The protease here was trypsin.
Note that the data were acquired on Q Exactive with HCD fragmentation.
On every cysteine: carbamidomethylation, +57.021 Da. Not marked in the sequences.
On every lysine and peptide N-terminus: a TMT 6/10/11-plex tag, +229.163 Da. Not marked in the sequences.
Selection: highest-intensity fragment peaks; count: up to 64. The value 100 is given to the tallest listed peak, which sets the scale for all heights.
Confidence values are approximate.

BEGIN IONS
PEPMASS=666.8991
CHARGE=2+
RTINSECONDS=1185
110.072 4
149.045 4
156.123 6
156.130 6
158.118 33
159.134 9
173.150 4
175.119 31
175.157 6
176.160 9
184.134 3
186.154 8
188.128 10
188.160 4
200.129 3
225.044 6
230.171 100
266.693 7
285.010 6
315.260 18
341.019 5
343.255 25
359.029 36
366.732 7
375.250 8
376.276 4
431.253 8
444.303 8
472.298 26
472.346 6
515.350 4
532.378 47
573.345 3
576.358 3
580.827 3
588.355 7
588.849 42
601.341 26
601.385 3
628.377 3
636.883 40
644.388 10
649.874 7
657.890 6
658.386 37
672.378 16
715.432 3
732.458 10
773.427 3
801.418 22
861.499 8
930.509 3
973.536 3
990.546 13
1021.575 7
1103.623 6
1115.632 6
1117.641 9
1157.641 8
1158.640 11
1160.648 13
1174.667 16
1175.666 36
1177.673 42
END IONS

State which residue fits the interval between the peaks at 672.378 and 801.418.
Gap of 129.040 observed, consistent with residue mass 129.043 for glutamate (E).

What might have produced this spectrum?
LEEAERK
Chance of being right: 0.99
Next best: none close

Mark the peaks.
230.171 whole tag; 532.378 y2; 658.386 precursor-NH3^2+; 601.341 b3; 472.298 b2; 343.255 b1; 801.418 b5; 315.260 a1; 672.378 b4; 990.546 y6; 732.458 y4; 644.388 y3-NH3; 861.499 y5; 431.253 y5^2+; 444.303 a2; 366.732 y4^2+; 657.890 precursor-H2O^2+; 515.350 y2-NH3; 376.276 y1; 715.432 y4-NH3; 773.427 a5; 573.345 a3